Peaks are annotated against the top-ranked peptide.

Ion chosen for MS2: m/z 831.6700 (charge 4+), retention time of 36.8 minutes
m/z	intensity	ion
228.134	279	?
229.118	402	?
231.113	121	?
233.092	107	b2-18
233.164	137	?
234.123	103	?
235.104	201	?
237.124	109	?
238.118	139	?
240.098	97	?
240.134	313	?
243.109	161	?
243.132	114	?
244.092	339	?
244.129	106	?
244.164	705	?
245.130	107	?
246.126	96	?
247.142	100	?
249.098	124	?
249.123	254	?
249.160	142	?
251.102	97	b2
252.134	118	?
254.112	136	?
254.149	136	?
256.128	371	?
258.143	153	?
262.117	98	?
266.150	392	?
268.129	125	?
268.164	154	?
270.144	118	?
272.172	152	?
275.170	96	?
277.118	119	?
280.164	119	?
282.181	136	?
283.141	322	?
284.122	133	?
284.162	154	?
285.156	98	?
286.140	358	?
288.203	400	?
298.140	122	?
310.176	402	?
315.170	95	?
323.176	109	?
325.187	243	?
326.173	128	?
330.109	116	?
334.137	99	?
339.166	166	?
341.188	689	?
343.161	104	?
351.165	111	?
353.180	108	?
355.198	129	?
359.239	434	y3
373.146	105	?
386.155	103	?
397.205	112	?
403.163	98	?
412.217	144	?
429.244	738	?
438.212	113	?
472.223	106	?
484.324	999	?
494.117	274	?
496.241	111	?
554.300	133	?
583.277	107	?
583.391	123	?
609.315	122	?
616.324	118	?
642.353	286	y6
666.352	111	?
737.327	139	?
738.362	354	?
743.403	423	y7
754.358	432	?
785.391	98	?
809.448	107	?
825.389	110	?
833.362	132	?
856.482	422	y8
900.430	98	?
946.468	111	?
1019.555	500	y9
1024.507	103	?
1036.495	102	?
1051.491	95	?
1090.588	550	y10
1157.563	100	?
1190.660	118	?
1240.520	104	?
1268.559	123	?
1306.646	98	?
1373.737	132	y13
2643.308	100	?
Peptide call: SYLQTQMSPGSTPQRSLSPSVAYLTAPDLAR with an M+1 precursor
ID confidence: 0.65
Also possible: SYLQTQ(+0.98)MSPGSTPQRSLSPSVAYLTAPDLAR (confidence 0.10); SYLQ(+0.98)TQMSPGSTPQRSLSPSVAYLTAPDLAR (confidence 0.05); SYLQTQMSPGSTPQ(+0.98)RSLSPSVAYLTAPDLAR (confidence 0.05)
Source protein: Peroxisomal acyl-coenzyme A oxidase 2 (ACOX2, Q99424)
Residues: 454-484
Organism: Homo sapiens
Precursor neutral mass: 3322.651 Da (M+1 peak)

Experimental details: Organism(s): Homo sapiens. Proteins were digested with trypsin. The fragments were produced by HCD.